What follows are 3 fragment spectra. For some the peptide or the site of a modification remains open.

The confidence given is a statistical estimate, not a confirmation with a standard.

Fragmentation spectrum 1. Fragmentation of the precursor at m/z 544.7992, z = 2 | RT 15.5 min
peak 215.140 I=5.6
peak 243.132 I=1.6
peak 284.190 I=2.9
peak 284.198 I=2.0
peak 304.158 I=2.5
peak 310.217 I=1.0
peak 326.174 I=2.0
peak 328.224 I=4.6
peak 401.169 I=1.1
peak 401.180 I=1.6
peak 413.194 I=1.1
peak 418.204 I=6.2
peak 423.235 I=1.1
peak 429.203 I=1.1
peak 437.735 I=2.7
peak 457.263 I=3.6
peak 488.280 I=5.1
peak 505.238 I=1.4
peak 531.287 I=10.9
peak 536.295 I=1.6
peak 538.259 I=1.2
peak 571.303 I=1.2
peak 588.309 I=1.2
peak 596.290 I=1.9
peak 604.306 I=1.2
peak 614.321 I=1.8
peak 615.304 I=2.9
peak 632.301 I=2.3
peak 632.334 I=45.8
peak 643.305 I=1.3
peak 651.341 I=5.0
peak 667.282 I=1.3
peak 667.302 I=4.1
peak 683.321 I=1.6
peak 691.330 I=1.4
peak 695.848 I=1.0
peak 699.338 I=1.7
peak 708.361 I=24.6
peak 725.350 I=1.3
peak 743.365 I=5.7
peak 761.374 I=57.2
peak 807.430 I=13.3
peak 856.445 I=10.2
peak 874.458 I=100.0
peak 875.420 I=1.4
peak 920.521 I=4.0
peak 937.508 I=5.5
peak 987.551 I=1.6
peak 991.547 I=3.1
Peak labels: y2 (304.158) | y3 (418.204) | y4 (531.287) | y5 (632.334) | y6 (761.374) | y7 (874.458) | y7^2 (437.735) | y8 (987.551) | b2 (215.140) | b3 (328.224) | b4 (457.263) | y3-17 (401.180) | y5-18 (614.321) | y5-17 (615.304) | y6-18 (743.365) | y7-18 (856.445) | b3-18 (310.217) | parent-17^2 (536.295) | internal-LE (243.132)
Sequence: TILETLNER (99%)

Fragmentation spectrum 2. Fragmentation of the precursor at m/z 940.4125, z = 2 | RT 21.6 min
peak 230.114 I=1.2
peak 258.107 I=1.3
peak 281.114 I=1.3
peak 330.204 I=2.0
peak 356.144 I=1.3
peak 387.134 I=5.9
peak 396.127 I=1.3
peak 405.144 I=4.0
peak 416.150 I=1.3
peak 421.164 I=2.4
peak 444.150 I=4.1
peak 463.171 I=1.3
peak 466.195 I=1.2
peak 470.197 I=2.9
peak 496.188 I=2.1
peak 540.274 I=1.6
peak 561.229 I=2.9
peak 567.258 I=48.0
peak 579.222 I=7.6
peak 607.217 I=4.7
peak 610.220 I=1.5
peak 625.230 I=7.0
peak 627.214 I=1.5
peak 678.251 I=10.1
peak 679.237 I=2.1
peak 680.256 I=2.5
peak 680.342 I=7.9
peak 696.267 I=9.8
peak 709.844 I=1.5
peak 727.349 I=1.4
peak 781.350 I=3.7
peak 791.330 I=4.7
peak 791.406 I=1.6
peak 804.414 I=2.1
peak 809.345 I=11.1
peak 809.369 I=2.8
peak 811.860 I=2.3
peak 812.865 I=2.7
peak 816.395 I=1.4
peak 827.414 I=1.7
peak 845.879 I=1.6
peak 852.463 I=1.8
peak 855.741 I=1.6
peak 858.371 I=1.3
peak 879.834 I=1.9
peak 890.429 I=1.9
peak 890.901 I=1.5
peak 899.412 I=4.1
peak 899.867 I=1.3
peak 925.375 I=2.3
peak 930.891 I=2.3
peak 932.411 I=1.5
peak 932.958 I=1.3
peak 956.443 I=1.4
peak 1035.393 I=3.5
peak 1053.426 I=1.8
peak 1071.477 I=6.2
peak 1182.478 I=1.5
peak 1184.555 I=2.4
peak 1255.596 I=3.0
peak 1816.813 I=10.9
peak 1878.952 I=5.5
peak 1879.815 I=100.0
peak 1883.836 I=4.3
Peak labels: y4 (567.258) | y5 (680.342) | y6 (827.414) | y7 (956.443) | y8 (1071.477) | y9 (1184.555) | y10 (1255.596) | y11^2 (709.844) | y13^2 (811.860) | b3 (258.107) | b4 (405.144) | b6 (625.230) | b7 (696.267) | b8 (809.345) | b10 (1053.426) | b4-18 (387.134) | b5-18 (444.150) | b6-64 (561.229) | b6-18 (607.217) | b7-18 (678.251) | b8-18 (791.330) | b10-18 (1035.393) | b11-18 (1182.478) | a3 (230.114) | a8 (781.350) | parent (1879.815)
Sequence: EGAM[Oxidation]GYAIDEFLPC[Carbamidomethyl]YK (99%)

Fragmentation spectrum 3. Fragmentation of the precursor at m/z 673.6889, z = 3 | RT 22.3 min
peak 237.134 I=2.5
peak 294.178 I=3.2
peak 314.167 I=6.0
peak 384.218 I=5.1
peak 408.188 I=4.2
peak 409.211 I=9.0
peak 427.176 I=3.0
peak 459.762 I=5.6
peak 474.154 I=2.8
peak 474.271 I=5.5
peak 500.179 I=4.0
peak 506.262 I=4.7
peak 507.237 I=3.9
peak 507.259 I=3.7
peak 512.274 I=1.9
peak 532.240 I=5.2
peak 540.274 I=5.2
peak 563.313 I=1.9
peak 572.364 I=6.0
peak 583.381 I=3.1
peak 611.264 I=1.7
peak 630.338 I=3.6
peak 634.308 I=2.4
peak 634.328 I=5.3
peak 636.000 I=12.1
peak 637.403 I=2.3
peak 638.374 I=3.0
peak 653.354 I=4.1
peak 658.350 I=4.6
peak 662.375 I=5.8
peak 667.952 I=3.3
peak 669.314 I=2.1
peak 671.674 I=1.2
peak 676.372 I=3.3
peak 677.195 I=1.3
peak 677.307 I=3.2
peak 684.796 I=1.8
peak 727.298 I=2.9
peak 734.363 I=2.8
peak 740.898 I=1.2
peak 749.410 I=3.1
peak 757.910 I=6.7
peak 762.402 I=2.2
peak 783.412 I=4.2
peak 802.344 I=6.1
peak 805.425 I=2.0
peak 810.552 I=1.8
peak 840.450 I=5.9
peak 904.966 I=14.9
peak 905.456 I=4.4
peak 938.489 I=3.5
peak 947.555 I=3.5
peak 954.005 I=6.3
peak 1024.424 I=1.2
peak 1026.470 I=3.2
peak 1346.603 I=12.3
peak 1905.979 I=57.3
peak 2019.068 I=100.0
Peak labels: y2 (294.178) | y3 (409.211) | y4 (506.262) | y5 (669.314) | y8 (1026.470) | y10^2 (634.328) | y14^2 (840.450) | y15^2 (904.966) | y16 (1905.979) | y16^3 (636.000) | b5 (540.274) | b6 (653.354) | a5 (512.274) | parent (2019.068)
Sequence: LPEAELVKLDELYPDFK (45%) or LPEAEIVKLDELYPDFK (45%)
I/L variants: identical fragment masses.

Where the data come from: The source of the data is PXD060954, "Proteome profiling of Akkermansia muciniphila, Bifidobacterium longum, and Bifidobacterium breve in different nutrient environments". Source species: Akkermansia muciniphila ATCC BAA-835. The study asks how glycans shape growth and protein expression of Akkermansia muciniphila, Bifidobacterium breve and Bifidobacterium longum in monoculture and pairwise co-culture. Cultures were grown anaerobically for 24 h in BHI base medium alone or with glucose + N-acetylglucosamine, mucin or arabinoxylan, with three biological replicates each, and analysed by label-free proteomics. Sample conditions: strain: ATCC BAA-835; treatment: monoculture; medium: BHI base medium; material: cell pellet; time: 24 h. The peptides come from proteins digested with trypsin. Spectra from timsTOF Pro.